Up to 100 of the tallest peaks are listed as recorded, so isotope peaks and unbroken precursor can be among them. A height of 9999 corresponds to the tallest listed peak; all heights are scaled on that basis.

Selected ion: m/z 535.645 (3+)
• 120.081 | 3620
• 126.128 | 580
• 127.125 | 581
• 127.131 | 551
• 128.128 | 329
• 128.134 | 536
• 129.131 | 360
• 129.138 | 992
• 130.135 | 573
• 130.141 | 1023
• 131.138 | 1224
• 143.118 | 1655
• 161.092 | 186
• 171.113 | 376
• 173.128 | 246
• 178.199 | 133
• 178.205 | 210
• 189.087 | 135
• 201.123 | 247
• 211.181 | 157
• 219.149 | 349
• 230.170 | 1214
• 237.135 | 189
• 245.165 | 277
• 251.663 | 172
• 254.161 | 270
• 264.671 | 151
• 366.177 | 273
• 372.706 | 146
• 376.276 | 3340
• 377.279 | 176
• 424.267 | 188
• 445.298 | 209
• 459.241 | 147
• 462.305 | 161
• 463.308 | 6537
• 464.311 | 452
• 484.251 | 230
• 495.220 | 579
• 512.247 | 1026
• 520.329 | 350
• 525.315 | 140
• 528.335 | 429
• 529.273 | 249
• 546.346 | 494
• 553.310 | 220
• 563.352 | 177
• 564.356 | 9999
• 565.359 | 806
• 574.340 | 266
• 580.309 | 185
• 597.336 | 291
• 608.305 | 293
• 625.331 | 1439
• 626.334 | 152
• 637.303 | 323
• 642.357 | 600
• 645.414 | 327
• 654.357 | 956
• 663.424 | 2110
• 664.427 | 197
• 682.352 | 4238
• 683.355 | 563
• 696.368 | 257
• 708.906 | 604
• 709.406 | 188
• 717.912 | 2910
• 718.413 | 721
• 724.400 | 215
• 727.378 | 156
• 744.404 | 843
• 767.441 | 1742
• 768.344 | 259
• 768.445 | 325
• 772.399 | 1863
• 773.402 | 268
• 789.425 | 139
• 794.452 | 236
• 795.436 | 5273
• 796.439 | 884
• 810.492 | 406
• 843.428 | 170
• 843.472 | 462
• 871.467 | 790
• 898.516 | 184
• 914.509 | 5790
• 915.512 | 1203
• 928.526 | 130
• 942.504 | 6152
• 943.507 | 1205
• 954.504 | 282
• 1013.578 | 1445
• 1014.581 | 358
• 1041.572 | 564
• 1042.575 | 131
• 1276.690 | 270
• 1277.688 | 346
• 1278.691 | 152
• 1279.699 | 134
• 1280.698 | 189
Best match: AVPREELFVTSK[+229.1629]
Conf.: almost certain, 99%
PTMs: a TMT 6/10/11-plex tag on K12 | Theoretical neutral mass: 1603.9136 Da | Matched intensity: 87% | Backbone bonds with an ion: 10 of 11 | Order not shown by the fragments: P3-R4
Marked peaks: 120.081 = immonium F | 126.128 = reporter | 127.125 = reporter | 127.131 = reporter | 128.128 = reporter | 128.134 = reporter | 129.131 = reporter | 129.138 = reporter | 130.135 = reporter | 130.141 = reporter | 131.138 = reporter | 143.118 = a2 | 161.092 = internal-TS-CO | 171.113 = b2 | 173.128 = internal-VT-CO | 189.087 = internal-TS | 201.123 = internal-VT | 230.170 = whole tag | 254.161 = internal-PR | 376.276 = y1 | 377.279 = y1 isotope | 424.267 = b4 | 445.298 = y2-H2O | 463.308 = y2 | 464.311 = y2 isotope | 512.247 = internal-PREE | 525.315 = a5 | 546.346 = y3-H2O | 553.310 = b5 | 564.356 = y3 | 565.359 = y3 isotope | 625.331 = internal-PREEL | 626.334 = internal-PREEL isotope | 645.414 = y4-H2O | 654.357 = a6 | 663.424 = y4 | 664.427 = y4 isotope | 682.352 = b6 | 683.355 = b6 isotope | 708.906 = y10-H2O++ | 709.406 = y10-H2O++ isotope | 717.912 = y10++ | 718.413 = y10++ isotope | 767.441 = y11++ | 772.399 = internal-PREELF | 773.402 = internal-PREELF isotope | 795.436 = b7 | 796.439 = b7 isotope | 810.492 = y5 | 914.509 = a8 | 915.512 = a8 isotope | 942.504 = b8 | 943.507 = b8 isotope | 1013.578 = a9 | 1014.581 = a9 isotope | 1041.572 = b9 | 1042.575 = b9 isotope

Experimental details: The material is from Mus musculus. Liver lysed in 8 M urea/TEAB, digested with LysC and trypsin, TMT 10-plex labelled, basic pH reverse-phase fractionation into 24 fractions, each run 2 h on Easy nLC 1200 with Orbitrap Fusion Lumos, HCD MS2. The digestion used trypsin. Mass spectrometer: Orbitrap Fusion Lumos. Fragmentation method: HCD.